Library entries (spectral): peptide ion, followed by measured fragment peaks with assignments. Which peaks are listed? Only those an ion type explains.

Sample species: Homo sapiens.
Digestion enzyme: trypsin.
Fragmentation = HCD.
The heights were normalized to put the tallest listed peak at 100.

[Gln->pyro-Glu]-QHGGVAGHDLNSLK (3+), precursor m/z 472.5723
-----
147.113  59 <y(1)>
214.118  14 <int. GGV>
221.103  89 <a(2)>
249.098  100 <b(2)>
306.120  22 <b(3)>
363.142  29 <b(4)>
364.167  16 <b(8)^2>
413.723  37 <y(7)^2>
421.680  57 <b(9)^2>
434.215  42 <a(5)>
435.560  13 <y(13)^3>
442.235  19 <y(8)^2>
461.273  14 <y(4)>
462.207  40 <b(5)>
466.566  23 <p-18^3>
466.903  24 <p-18^3 13C>
477.754  22 <y(9)^2>
533.244  30 <b(6)>
535.243  46 <b(11)^2>
569.754  31 <b(12)-18^2>
574.361  24 <y(5)>
578.759  22 <b(12)^2>
584.313  46 <y(12)^2>
590.264  30 <b(7)>
689.382  61 <y(6)>
883.460  21 <y(8)>
954.505  15 <y(9)>
-----
Confidence in the match: 0.99

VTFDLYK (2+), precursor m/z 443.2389
-----
120.081  15 <immonium F>
129.102  9 <y(1)-18>
130.086  6 <y(1)-17>
136.076  8 <immonium Y>
147.113  16 <y(1)>
173.128  63 <a(2)>
183.113  3 <b(2)-18>
201.123  31 <b(2)>
221.128  12 <int. TF-28>
229.118  3 <int. DL>
231.111  2 <int. TF-18>
235.106  3 <int. FD-28>
249.123  5 <int. TF>
263.102  13 <int. FD>
292.165  6 <y(2)-18>
310.176  50 <y(2)>
364.149  28 <int. TFD>
376.186  26 <int. FDL>
392.180  3 <int. DLY>
423.259  28 <y(3)>
477.234  13 <int. TFDL>
538.286  29 <y(4)>
685.354  99 <y(5)>
768.391  6 <y(6)-18>
786.402  100 <y(6)>
-----
Confidence in the match: 0.99